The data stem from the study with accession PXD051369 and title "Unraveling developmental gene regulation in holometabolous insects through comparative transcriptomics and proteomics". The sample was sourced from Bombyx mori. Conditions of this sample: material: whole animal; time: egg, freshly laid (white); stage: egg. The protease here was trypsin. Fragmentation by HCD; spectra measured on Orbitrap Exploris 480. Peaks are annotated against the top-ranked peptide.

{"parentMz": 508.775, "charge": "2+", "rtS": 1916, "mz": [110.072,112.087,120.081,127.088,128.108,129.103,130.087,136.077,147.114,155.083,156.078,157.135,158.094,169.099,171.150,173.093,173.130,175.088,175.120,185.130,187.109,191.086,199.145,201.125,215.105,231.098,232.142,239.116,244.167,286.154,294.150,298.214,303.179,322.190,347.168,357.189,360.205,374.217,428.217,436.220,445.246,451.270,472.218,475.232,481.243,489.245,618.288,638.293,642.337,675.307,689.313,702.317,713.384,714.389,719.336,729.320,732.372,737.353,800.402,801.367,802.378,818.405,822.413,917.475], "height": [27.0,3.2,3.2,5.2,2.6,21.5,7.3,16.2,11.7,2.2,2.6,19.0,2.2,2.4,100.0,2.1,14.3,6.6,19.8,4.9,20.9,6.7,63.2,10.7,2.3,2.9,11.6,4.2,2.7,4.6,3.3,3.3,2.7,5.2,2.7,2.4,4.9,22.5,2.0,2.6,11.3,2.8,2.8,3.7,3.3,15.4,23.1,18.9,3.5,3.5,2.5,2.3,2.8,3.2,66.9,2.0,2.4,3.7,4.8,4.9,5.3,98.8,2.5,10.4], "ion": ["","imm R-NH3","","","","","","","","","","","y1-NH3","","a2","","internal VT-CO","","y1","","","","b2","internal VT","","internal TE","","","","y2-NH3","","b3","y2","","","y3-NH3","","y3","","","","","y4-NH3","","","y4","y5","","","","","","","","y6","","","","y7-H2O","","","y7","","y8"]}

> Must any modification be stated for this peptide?
The answer is no.

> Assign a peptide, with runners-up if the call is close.
1. VVVTEDAQR (very strong)

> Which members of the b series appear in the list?
b2 and b3.

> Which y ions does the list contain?
y1, y2, y3, y4, y5, y6, y7 and y8.

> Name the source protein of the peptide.
Ras-related protein Rab-35 (A0A8R2AJV6), residues 129 to 137.